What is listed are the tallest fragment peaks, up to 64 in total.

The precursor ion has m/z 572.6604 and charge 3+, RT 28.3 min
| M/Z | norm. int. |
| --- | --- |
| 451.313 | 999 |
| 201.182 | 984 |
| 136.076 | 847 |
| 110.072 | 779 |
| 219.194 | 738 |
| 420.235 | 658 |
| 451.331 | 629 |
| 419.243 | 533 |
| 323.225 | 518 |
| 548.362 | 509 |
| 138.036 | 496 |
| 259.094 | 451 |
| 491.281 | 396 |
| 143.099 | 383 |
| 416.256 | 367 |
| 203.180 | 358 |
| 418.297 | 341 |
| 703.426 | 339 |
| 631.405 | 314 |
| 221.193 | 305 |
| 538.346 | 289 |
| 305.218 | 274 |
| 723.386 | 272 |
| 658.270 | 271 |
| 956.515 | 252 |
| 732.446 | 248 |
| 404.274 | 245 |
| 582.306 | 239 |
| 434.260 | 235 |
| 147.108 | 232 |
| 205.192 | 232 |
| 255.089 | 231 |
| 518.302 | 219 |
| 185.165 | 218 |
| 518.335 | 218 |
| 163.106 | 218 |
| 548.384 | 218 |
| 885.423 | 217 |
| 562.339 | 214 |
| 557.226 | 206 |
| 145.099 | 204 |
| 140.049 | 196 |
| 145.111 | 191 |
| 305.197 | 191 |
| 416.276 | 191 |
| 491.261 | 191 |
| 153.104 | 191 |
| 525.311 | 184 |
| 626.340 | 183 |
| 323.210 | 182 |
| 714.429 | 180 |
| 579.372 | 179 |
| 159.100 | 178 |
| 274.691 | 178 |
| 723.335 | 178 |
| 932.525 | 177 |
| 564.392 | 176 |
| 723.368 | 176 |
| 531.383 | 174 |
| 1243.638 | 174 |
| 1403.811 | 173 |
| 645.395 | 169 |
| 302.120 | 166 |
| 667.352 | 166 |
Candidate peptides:
1) [iTRAQ8plex]-NVITMSFAPK[iTRAQ8plex], probability 50%
2) [iTRAQ8plex]-NVLTMSFAPK[iTRAQ8plex], probability 50%
The sequence fits with Ile and with Leu.
Neutral mass: 1714.959 Da
Fragment ions under the best match: 274.691 -> y2++, 419.243 -> b1, 451.313 -> y1, 518.335 -> b2, 548.362 -> y2, 631.405 -> b3, 714.429 -> b4-H2O, 732.446 -> b4, 932.525 -> b6-H2O

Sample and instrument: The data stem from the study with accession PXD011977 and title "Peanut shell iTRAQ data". The analysed material came from Arachis hypogaea. Experimental condition: run type: fraction series; material: shell; extract: high-pH reversed-phase peptide fraction; itraq channels: mixed treatment conditions. Proteins were digested with trypsin. The peptides were measured on TripleTOF 5600.